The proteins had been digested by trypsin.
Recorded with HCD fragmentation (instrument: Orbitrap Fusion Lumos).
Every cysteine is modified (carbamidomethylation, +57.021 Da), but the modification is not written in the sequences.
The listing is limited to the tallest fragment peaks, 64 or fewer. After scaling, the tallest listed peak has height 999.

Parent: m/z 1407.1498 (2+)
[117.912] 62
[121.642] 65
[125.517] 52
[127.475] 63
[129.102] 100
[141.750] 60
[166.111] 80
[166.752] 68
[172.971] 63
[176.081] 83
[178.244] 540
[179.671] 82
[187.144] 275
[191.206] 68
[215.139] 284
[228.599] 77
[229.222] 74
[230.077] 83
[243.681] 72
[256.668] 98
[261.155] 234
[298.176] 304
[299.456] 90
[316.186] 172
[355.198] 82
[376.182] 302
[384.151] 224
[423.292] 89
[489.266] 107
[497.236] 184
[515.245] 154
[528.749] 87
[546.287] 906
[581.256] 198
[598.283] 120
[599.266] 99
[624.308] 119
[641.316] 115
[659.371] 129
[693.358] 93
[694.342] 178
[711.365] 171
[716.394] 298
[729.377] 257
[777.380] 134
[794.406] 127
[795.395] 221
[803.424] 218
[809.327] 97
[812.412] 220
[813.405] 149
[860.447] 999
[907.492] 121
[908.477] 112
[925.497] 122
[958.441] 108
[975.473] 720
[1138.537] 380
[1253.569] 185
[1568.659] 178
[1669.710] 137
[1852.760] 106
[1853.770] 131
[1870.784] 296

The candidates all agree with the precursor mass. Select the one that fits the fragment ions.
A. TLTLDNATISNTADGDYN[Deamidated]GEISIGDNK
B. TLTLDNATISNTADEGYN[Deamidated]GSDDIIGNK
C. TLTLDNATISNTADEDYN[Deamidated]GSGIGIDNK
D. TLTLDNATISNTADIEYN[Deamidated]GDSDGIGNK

Answer: C

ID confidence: 0.99
Peak labels: 261.155 y2+ | 376.182 y3+ | 489.266 y4+ | 546.287 y5+ | 659.371 y6+ | 716.394 y7+ | 803.424 y8+ | 860.447 y9+ | 975.473 y10+ | 1138.537 y11+ | 1253.569 y12+ | 1568.659 y15+ | 1669.710 y16+ | 1870.784 y18+ | 215.139 b2+ | 316.186 b3+ | 729.377 b7+ | 129.102 y1-H2O+ | 958.441 y10-NH3+ | 1853.770 y18-NH3+ | 298.176 b3-H2O+ | 641.316 b6-NH3+ | 711.365 b7-H2O+ | 812.412 b8-H2O+ | 813.405 b8-NH3+ | 925.497 b9-H2O+ | 187.144 a2+ | 230.077 int(DN)